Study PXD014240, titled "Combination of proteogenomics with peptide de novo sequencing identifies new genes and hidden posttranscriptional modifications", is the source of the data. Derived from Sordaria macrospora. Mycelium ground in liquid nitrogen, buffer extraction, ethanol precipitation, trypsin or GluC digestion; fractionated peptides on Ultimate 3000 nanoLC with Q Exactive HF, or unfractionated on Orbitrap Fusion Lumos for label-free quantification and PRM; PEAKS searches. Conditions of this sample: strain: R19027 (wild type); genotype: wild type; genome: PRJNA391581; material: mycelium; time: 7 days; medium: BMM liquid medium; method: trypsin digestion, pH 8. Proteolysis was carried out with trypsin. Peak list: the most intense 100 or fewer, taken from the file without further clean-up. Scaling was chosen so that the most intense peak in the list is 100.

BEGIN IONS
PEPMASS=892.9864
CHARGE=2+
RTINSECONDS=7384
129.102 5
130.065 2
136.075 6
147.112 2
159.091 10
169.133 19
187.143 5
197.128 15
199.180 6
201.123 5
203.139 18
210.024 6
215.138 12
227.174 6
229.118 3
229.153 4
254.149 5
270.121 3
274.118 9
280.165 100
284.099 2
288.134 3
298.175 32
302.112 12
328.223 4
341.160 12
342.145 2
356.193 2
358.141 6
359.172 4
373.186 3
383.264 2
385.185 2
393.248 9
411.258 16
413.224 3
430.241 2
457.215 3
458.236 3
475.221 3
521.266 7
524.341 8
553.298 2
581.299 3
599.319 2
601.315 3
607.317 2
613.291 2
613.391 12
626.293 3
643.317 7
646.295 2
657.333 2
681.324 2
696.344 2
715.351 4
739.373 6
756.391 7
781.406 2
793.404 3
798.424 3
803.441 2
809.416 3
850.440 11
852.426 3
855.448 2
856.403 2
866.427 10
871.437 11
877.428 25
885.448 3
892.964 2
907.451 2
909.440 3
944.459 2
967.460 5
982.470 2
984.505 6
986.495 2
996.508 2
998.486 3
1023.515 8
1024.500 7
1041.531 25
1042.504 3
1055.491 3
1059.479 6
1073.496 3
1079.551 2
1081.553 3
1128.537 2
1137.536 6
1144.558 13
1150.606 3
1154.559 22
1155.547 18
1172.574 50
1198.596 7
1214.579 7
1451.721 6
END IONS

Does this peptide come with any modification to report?
Negative.

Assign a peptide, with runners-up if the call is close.
#1 WTAVNALDLGMPVTLIA, confident

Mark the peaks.
mz,ion
159.091,immonium W
203.139,y2
270.121,b2-H2O
280.165,internal-PVT-H2O
288.134,b2
298.175,internal-PVT
328.223,internal-TLI
341.160,b3-H2O
356.193,internal-AVNA
359.172,b3
411.258,internal-PVTL
430.241,a4
458.236,b4
524.341,internal-PVTLI
613.391,y6
626.293,b6-NH3
643.317,b6
739.373,b7-NH3
756.391,b7
871.437,b8
984.505,b9
1023.515,b10-H2O
1024.500,b10-NH3
1041.531,b10
1154.559,b11-H2O
1155.547,b11-NH3
1172.574,b11
1451.721,b14-H2O

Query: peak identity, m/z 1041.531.
m/z: 1041.531 | Ion: b10 | Description: the first 10 residues (WTAVNALDLG), charge 1+

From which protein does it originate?
6-phosphogluconate dehydrogenase, decarboxylating (SMACR_02832, A0A8S9A005), residues 267 to 283.

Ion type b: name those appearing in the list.
b2, b3, b4, b6, b7, b8, b9, b10 and b11.

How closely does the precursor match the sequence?
The calculated m/z equals 892.9844; accordingly, the error equals +2.2 ppm.